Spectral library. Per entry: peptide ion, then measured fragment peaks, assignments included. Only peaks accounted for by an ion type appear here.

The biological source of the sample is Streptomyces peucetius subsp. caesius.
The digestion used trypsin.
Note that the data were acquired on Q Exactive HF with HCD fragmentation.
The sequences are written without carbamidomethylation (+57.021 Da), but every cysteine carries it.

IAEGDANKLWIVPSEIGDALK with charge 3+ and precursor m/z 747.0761
157.134 232 a2
159.092 375 imm. W
169.134 110 internal-VP-28
171.112 70 internal-IG
185.092 63 internal-PS
185.129 261 b2
197.128 96 internal-VP
296.127 85 internal-PSE-18
300.173 93 y6-17^2
310.213 68 internal-IVP
314.134 98 internal-PSE
331.237 110 y3
357.176 58 internal-IGDA
427.216 72 internal-PSEI
465.250 190 y9^2
503.285 177 y5
549.780 66 b10^2
599.264 106 internal-PSEIGD
616.370 167 y6
745.414 81 y7
799.396 109 b8
832.439 229 y8
894.455 72 b9-18
911.479 75 y9-18
912.480 259 b9
929.495 999 y9
1028.558 172 y10
1098.555 206 b10
1141.641 66 y11
1211.635 73 b11
1327.717 83 y12
Confidence in the match: near certain, 99%

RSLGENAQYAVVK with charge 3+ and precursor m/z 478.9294
102.055 150 imm. E
129.102 405 y1-18
130.087 332 y1-17
136.076 560 imm. Y
143.117 97 internal-LG-28
147.113 664 y1
171.113 88 internal-LG
173.128 73 y3^2
186.088 97 internal-NA
187.072 96 internal-GE
228.171 117 y2-18
235.108 271 internal-YA
244.140 109 b2
246.181 477 y2
329.230 155 a3
334.177 246 internal-YAV
345.250 193 y3
357.224 367 b3
363.167 185 internal-AQY
364.688 115 b7^2
414.248 707 b4
416.287 365 y4
515.293 213 a5
543.290 933 b5
579.349 659 y5
657.332 999 b6
690.381 268 y6-17
700.375 224 a7
707.406 235 y6
711.342 103 b7-17
728.369 330 b7
778.447 160 y7
Confidence in the match: near certain, 99%

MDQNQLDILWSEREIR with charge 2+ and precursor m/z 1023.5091
157.109 55 y1-18
159.092 64 imm. W
175.119 873 y1
243.109 108 internal-QN
244.090 87 internal-DQ
288.204 872 y2
417.243 82 y3
489.175 135 b4
556.320 70 y4-17
573.343 240 y4
600.203 104 b5-17
601.339 902 y9^2
617.228 186 b5
658.843 72 y10^2
772.388 240 y6-17
779.411 80 y12^2
828.298 79 b7-17
845.337 126 b7
891.468 292 y14-18^2
891.961 548 y14-17^2
900.476 999 y14^2
958.470 352 y7-17
1014.506 134 precursor-18^2
1014.983 227 precursor-17^2
1071.559 305 y8-17
1184.624 180 y9-17
1201.673 426 y9
1299.646 209 y10-17
1758.784 259 b14
1871.885 86 b15
Confidence in the match: near certain, 99%

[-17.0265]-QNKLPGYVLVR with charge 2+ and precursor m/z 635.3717
101.071 16 imm. Q
136.076 18 imm. Y
155.081 21 internal-PG
175.119 88 y1
226.081 34 b2
318.147 32 internal-PGY
336.166 74 b3-18
337.149 169 b3-17
354.177 60 b3
402.246 38 y7^2
417.212 32 internal-PGYV
439.267 89 a4
449.252 185 b4-18
450.240 62 b4-17
467.261 350 b4
486.338 23 y4
530.295 46 internal-PGYVL
629.362 21 internal-PGYVLV
649.411 23 y5
706.419 54 y6
786.444 47 y7-17
803.477 999 y7
916.562 79 y8
Confidence in the match: near certain, 99%

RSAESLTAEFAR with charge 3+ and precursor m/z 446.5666
102.055 67 imm. E
112.087 52 imm. R-17
120.081 999 imm. F
158.092 90 b3^2
175.119 588 y1
246.156 79 y2
393.224 130 y3
444.221 75 b4
513.240 82 b5-18
522.267 134 y4
531.250 150 b5
593.305 157 y5
616.337 96 a6
644.338 85 b6
694.350 118 y6
Confidence in the match: near certain, 99%